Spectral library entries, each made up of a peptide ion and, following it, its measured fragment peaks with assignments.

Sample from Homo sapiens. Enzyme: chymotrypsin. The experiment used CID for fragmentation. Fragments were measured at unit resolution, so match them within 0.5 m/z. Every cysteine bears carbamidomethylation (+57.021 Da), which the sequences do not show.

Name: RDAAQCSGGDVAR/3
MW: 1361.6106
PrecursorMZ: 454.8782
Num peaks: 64
173.18 3
215.20 5
271.80 7
280.22 5
331.39 6
334.19 3
340.94 3
342.14 3
345.37 7 y3
346.31 10
348.07 3
349.82 14
351.85 16 b6 2+
354.68 3
364.44 4
373.09 6
382.41 4
386.43 4
395.36 20 b7 2+
405.95 4
410.25 5
411.40 9 y8 2+
414.54 12
415.45 3
416.39 3
418.69 100
423.83 17 b8 2+
427.34 5
428.48 3
432.42 3
433.30 6
434.54 3
437.17 24
438.11 8
440.02 3
441.63 3
443.22 11 y4-NH3 or b9-H2O 2+
444.06 3
445.73 17
446.35 37
447.80 3
448.86 9 p-H2O 3+
509.96 4
517.28 9 y5
518.26 3 y5 isotope
542.30 6 b5
546.38 3 y11 2+
550.23 7
559.34 4
565.28 4
574.31 19 y6
575.31 5 y6 isotope
648.29 5
661.33 11 y7
662.25 3 y7 isotope
673.40 4
678.29 5
690.42 3
691.41 6
695.38 6
702.32 3 b6
708.33 8
763.36 4
821.38 4 y8
Assignment confidence: 99%

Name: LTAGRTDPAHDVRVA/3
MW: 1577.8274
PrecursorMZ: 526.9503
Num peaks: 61
187.14 1
215.21 1
311.22 1
338.88 1
345.23 2
346.16 2
348.63 14 y6 2+
349.32 8
384.27 3 y7 2+
388.42 2
389.40 5
421.24 3
423.89 6
428.42 2
432.90 100 y8 2+
433.87 5
435.31 2
444.34 12 y4
445.30 3 y4 isotope
455.74 1
464.46 2
489.46 2
491.75 1
497.15 4
501.19 3
503.42 2
509.29 2
510.10 2
510.79 5 b10 2+
511.50 2
512.53 1
515.09 2
518.15 4
518.84 2
521.13 6
559.37 12 y5
560.40 3 y5 isotope
568.47 6 b11 2+
647.48 3 y12 2+
674.46 1
683.06 21 y13 2+
683.91 3
696.36 6 y6
697.36 4
698.30 1
715.41 63 b7
716.37 21 b7 isotope
717.33 3
733.62 10 y14 2+
734.45 2
738.54 2
741.40 1
777.37 1
864.47 2 y8
865.46 2
869.45 4
883.47 7 b9
884.49 3 b9 isotope
907.48 6
908.50 1
921.44 1
Assignment confidence: 99%

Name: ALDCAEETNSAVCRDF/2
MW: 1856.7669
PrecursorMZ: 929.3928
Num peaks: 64
437.29 11 y3
531.18 8 b5
597.26 76 y4
598.23 25 y4 isotope
619.31 31
620.33 20
621.33 10
660.27 11 b6
696.36 42 y5
697.34 19 y5 isotope
714.29 10
714.97 8
757.51 8
767.33 19 y6
768.46 9 y6 isotope
771.45 9
780.11 24
783.34 9
785.93 100
786.54 47
789.48 37 b7 or b14 2+
790.35 8
799.47 9
828.62 10
837.57 25 y14 2+
838.47 21
844.08 11
847.09 71 b15 2+
854.50 31 y7
855.48 14 y7 isotope
873.19 12
880.03 10
890.45 19 b8
893.54 10
903.02 10
907.17 8
908.49 8
911.60 36
912.45 17
918.26 8
920.69 32 p-H2O 2+
968.40 24 y8
969.43 12 y8 isotope
1004.45 8 b9
1069.48 26 y9
1070.49 19 y9 isotope
1091.50 12 b10
1144.46 9 b11-H2O
1145.46 9 b11-NH3
1162.50 18 b11
1177.84 8
1178.78 25
1198.57 23 y10
1199.50 19 y10 isotope
1237.56 8
1238.62 21
1239.62 31
1240.61 10
1243.54 11 b12-H2O
1244.46 16 b12-NH3
1261.56 34 b12
1262.53 21 b12 isotope
1327.60 15 y11
1328.62 13 y11 isotope
Assignment confidence: 99%